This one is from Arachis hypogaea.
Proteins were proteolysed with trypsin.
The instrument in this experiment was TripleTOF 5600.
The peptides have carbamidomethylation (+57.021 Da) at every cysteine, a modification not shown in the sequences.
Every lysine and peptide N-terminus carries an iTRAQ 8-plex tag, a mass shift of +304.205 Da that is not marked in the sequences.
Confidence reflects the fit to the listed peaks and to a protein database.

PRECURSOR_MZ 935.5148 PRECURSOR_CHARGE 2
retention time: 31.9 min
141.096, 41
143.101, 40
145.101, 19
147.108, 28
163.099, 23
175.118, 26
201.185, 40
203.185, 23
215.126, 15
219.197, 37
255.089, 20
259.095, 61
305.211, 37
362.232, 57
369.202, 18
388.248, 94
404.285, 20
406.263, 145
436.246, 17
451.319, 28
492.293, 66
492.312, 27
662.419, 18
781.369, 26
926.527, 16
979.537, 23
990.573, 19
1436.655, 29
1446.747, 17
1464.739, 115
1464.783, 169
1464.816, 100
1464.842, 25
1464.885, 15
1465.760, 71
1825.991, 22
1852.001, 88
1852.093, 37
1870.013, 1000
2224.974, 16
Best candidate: TPSTSLVVSSDIFGR, 90%
Theoretical neutral mass: 1869.0150 Da | Explained intensity: 57% | Bond coverage: 6 of 14 | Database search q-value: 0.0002
Fragment assignments: 1870.013: precursor | 1464.783: y14 | 406.263: b1 | 492.293: y4 | 305.211: cleaved tag | 175.118: y1 | 781.369: y7 | 979.537: y9 | 990.573: b7 | 1446.747: y14-H2O | 926.527: precursor-H2O^2+